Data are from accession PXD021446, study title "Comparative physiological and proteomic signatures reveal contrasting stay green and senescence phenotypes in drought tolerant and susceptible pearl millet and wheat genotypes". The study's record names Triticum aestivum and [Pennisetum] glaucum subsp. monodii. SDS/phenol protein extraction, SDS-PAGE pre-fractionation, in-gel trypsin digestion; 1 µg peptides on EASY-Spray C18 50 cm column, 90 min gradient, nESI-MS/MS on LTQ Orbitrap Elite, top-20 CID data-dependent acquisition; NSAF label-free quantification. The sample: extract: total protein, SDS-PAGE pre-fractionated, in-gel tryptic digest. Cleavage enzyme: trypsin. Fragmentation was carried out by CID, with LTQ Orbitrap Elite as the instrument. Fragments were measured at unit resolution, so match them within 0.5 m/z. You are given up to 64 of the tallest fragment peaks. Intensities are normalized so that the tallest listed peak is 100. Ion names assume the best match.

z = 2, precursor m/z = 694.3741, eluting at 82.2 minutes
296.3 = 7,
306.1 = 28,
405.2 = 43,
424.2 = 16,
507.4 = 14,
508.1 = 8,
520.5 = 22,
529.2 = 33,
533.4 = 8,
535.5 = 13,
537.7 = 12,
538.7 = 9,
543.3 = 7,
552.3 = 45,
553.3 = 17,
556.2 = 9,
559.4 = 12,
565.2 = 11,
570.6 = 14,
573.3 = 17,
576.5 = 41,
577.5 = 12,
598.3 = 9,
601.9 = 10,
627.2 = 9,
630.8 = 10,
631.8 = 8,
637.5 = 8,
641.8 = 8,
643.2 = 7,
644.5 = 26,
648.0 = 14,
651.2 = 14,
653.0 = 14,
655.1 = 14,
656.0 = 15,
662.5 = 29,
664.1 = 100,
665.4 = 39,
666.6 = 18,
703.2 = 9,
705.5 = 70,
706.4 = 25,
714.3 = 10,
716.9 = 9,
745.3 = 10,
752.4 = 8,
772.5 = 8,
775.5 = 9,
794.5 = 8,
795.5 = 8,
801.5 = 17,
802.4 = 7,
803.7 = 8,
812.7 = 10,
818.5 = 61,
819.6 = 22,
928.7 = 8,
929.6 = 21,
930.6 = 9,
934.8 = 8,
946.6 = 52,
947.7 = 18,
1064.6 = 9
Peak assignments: 296.3 (b3-H2O); 306.1 (y2); 405.2 (y3); 424.2 (b4-H2O); 552.3 (b5-H2O); 553.3 (b5-H2O isotope); 559.4 (y4-NH3); 576.5 (y4); 577.5 (y4 isotope); 665.4 (b6-H2O); 666.6 (b6-H2O isotope); 705.5 (y5); 706.4 (y5 isotope); 794.5 (b7-H2O); 795.5 (b7-NH3); 801.5 (y6-NH3); 802.4 (y6-NH3 isotope); 818.5 (y6); 819.6 (y6 isotope); 929.6 (y7-NH3); 930.6 (y7-NH3 isotope); 946.6 (y7); 947.7 (y7 isotope); 1064.6 (b9-H2O)
Top hit: ELAQQIEK(carb)VMR
Certainty: 0.90
PTMs: carbamylation on K8
Chemical formula: C58H102N18O19S
Explained intensity: 52%
Bonds covered: 6 of 10
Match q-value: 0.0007
Observed mass: 1386.734 Da
Stretches of unproven order: E1-Q4, M10-R11